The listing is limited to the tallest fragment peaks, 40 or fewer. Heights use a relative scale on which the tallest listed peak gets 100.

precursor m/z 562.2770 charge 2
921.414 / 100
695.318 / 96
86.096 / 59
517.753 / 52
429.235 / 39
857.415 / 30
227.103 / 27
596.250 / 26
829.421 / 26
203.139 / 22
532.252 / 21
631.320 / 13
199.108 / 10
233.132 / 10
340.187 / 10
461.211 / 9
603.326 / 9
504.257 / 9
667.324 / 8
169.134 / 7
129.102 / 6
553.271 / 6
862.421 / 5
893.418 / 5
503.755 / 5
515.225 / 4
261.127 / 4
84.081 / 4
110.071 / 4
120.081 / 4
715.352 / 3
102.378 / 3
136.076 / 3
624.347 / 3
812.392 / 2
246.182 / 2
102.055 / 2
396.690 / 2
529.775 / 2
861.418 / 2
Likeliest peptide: RM(+15.99)YEVPELA (confidence 99%)
Monoisotopic mass: 1122.5379 Da
Error: +1.3 ppm
Backbone bonds with an ion: 5 of 8
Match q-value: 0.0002
Protein match: Ankyrin repeat and SOCS box protein 3 (ASB3, Q9Y575)
Residues: 505-513
Taxon: Homo sapiens
Observed mass: 1122.539 Da
Residues whose order the peaks leave open: R1-E4
Annotation:
921.41  b7
695.32  b5
86.10  imm(L/I)
517.75  b8 2+
429.24  y4
857.42  b7-CH4SO
227.10  PE internal
596.25  b4
203.14  y2
532.25  b4-CH4SO
631.32  b5-CH4SO
199.11  PE-CO internal
340.19  PEL internal
461.21  b7 2+
667.32  a5
553.27  p-H2O 2+
893.42  a7
136.08  imm(Y)
102.06  imm(E)
396.69  b6 2+

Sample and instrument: Sample organism: Homo sapiens. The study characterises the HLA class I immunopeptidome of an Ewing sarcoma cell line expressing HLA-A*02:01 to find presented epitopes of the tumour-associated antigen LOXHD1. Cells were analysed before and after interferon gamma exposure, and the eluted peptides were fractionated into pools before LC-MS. Sample details: run type: fraction series; strain: SK-N-MC expressing HLA-A*02:01; material: cells; health: Ewing sarcoma; treatment: interferon gamma; dose: 100 IU/mL; time: 24 h; extract: HLA class I peptides (bb7.2 immunoprecipitation); fraction: 1. Note that the peptides were measured with no protease digestion. Instrument: Orbitrap Fusion (fragmentation by HCD).